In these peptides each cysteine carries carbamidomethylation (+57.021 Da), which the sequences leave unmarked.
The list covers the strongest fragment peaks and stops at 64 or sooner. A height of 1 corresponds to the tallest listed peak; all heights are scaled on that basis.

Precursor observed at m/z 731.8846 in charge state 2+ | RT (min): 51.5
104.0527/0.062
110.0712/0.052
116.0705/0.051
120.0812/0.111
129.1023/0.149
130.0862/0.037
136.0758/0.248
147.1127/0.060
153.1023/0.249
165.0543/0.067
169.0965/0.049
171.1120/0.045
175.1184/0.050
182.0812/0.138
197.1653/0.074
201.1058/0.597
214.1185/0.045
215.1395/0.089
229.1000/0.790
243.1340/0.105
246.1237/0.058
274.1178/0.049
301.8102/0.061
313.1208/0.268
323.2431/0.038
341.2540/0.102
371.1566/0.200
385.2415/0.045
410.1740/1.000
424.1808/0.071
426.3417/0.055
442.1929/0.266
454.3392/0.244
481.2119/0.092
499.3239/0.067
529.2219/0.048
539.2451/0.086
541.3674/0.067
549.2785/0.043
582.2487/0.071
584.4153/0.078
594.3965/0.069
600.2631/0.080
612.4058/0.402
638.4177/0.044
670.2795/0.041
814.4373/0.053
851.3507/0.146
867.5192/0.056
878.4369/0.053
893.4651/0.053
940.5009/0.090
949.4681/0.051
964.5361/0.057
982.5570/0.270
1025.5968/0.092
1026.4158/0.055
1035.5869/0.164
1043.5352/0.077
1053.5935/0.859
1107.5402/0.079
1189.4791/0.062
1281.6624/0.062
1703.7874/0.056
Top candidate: ELLGTADTIVQM[Oxidation]R, 90%
PTMs: oxidation on M12 | Theoretical neutral mass: 1461.7497 Da | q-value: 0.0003
Peak annotations: [(175.1184, "y(1)"), (549.2785, "y(4)"), (878.4369, "y(7)"), (949.4681, "y(8)"), (1107.5402, "y(10)"), (243.1340, "b(2)"), (814.4373, "y(7)-CH4SO"), (215.1395, "a(2)"), (104.0527, "imm M")]

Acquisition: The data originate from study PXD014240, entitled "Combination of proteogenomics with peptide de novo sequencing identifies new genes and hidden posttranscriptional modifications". Sample species: Sordaria macrospora. Conditions of this sample: strain: R19027 (wild type); genotype: wild type; genome: PRJNA391581; material: mycelium; time: 7 days; medium: BMM liquid medium; method: trypsin digestion, pH 8. Digestion was done with trypsin.